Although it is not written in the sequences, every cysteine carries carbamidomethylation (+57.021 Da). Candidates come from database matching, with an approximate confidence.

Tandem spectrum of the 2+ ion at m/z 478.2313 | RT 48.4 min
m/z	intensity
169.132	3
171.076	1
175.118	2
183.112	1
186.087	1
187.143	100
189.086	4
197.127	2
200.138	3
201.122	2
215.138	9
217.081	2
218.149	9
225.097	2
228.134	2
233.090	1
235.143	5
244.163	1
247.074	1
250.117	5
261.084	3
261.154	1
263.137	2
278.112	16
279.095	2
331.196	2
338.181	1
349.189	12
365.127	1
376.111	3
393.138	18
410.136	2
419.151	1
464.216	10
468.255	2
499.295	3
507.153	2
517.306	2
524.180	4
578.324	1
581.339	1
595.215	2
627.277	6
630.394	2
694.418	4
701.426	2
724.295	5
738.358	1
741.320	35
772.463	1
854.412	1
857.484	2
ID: TINYDMAK (near certain, 99%)
Formula: C41H66N10O14S; Monoisotopic mass: 954.4481 Da; Matched intensity: 79%; Bonds covered: 6 of 7; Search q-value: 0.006
Fragment annotation: {"187.143": "a2", "741.320": "y6", "393.138": "int(NYD)", "278.112": "int(NY)", "349.189": "y3", "464.216": "y4", "215.138": "b2", "218.149": "y2", "627.277": "y5", "250.117": "int(NY-CO)", "724.295": "y6-NH3", "524.180": "int(NYDM)", "200.138": "y2-H2O", "197.127": "b2-H2O", "201.122": "y2-NH3", "410.136": "int(YDM)", "228.134": "int(IN)", "279.095": "int(YD)", "247.074": "int(DM)", "854.412": "y7"}

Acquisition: The peptides result from digestion with trypsin. Recorded on Q Exactive.